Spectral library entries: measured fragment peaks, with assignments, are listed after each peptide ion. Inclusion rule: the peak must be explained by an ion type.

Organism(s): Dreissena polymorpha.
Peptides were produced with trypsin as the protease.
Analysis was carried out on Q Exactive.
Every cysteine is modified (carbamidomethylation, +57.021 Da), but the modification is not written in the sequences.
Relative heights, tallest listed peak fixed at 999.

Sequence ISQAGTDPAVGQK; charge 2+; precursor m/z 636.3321
BEGIN PEAKS
101.071: 580 imm(Q)
129.102: 616 y(1)-18
130.086: 128 y(1)-17
147.113: 232 y(1)
169.096: 85 int PA
172.107: 43 int QA-28
173.128: 185 a(2)
183.113: 36 b(2)-18
200.102: 57 int QA
201.123: 68 b(2)
216.098: 255 int SQ
257.160: 43 y(2)-18
258.145: 41 y(2)-17
275.168: 36 y(2)
287.134: 165 int SQA
311.169: 127 b(3)-18
329.180: 46 b(3)
332.193: 309 y(3)
431.259: 182 y(4)
527.270: 170 y(11)-18(2+)
599.352: 999 y(6)
627.809: 44 parent-17(2+)
714.373: 139 y(7)
872.451: 324 y(9)
943.492: 346 y(10)
1054.511: 40 y(11)-17
END PEAKS
Confidence in the match: 99%

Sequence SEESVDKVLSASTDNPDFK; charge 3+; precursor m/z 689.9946
BEGIN PEAKS
147.113: 224 y(1)
159.076: 104 int SA
173.128: 70 int LS-28
183.113: 74 int LS-18
189.087: 999 a(2)
199.072: 176 b(2)-18
201.123: 94 int LS
212.103: 80 int NP
213.087: 172 int PD
217.082: 919 b(2)
244.129: 238 int DK
294.181: 598 y(2)
328.114: 45 b(3)-18
343.197: 124 int VDK
346.123: 159 b(3)
360.154: 78 int PDF
409.207: 88 y(3)
415.143: 120 b(4)-18
430.228: 76 int SVDK
433.158: 67 b(4)
488.250: 112 y(4)-18
506.261: 645 y(4)
514.216: 104 b(5)-18
603.280: 80 y(5)-17
620.303: 307 y(5)
647.256: 97 b(6)
735.327: 293 y(6)
775.349: 83 b(7)
836.379: 326 y(7)
856.397: 182 b(8)-18
874.412: 381 b(8)
923.411: 420 y(8)
987.509: 100 b(9)
994.449: 222 y(9)
1063.470: 90 y(10)-18
1081.478: 410 y(10)
1194.569: 305 y(11)
1293.633: 94 y(12)
END PEAKS
Confidence in the match: 99%

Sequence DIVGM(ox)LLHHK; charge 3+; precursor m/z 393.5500
BEGIN PEAKS
84.081: 105 imm(K-17)
86.097: 353 imm(L/I)
88.040: 44 a(1)
110.072: 118 imm(H)
129.102: 119 y(1)-18
130.086: 54 y(1)-17
147.113: 81 y(1)
157.098: 36 int VG
201.123: 999 a(2)
205.064: 63 int GM(ox)
229.118: 78 b(2)
251.150: 13 int LH
266.162: 85 y(2)-18
275.125: 67 int HH
284.172: 135 y(2)
304.133: 38 int VGM(ox)
318.148: 15 int GM(ox)L
365.722: 36 y(6)-64(2+)
388.210: 13 int LHH
397.721: 13 y(6)(2+)
403.222: 13 y(3)-18
421.233: 81 y(3)
426.230: 57 y(7)(2+)
443.766: 62 y(8)-64(2+)
475.767: 33 y(8)(2+)
501.291: 12 int LLHH
516.302: 16 y(4)-18
534.315: 66 y(4)
647.395: 54 y(5)
787.455: 58 y(7)-64
851.460: 69 y(7)
END PEAKS
Confidence in the match: 99%

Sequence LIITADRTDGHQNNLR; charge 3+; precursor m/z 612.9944
BEGIN PEAKS
175.119: 137 y(1)
199.180: 793 a(2)
215.138: 51 int IT
227.176: 258 b(2)
516.288: 50 y(4)
537.604: 42 y(14)(3+)
605.807: 169 y(10)(2+)
644.354: 114 y(5)
698.835: 135 y(12)(2+)
740.351: 46 y(13)-18(2+)
740.849: 76 y(13)-17(2+)
749.361: 557 y(13)(2+)
796.904: 86 y(14)-18(2+)
797.393: 151 y(14)-17(2+)
805.904: 999 y(14)(2+)
838.430: 267 y(7)
862.444: 165 y(15)(2+)
1054.491: 26 y(9)
END PEAKS
Confidence in the match: 99%

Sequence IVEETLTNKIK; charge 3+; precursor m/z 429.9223
BEGIN PEAKS
102.055: 239 imm(E)
129.103: 999 y(1)-18
130.086: 277 y(1)-17
147.113: 406 y(1)
185.165: 647 a(2)
213.160: 171 b(2)
260.197: 142 y(2)
344.192: 106 int TNK
388.292: 88 y(3)
457.275: 131 int LTNK
502.333: 144 y(4)
529.299: 80 y(9)-18(2+)
603.385: 308 y(5)
716.466: 111 y(6)
817.514: 176 y(7)
946.561: 110 y(8)
END PEAKS
Confidence in the match: 99%

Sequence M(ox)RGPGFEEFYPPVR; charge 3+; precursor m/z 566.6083
BEGIN PEAKS
120.081: 856 imm(F)
136.076: 717 imm(Y)
175.119: 255 y(1)
234.650: 216 y(4)(2+)
249.123: 249 int FE-28
259.093: 42 int EE
277.118: 45 int FE
371.238: 280 y(3)
451.266: 155 y(4)-17
468.293: 999 y(4)
515.240: 119 b(5)
598.311: 40 b(6)-64
631.355: 419 y(5)
662.308: 190 b(6)
727.354: 96 b(7)-64
778.427: 215 y(6)
791.348: 143 b(7)
856.397: 147 b(8)-64
907.461: 95 y(7)
920.398: 292 b(8)
1003.468: 35 b(9)-64
1067.462: 39 b(9)
END PEAKS
Confidence in the match: 99%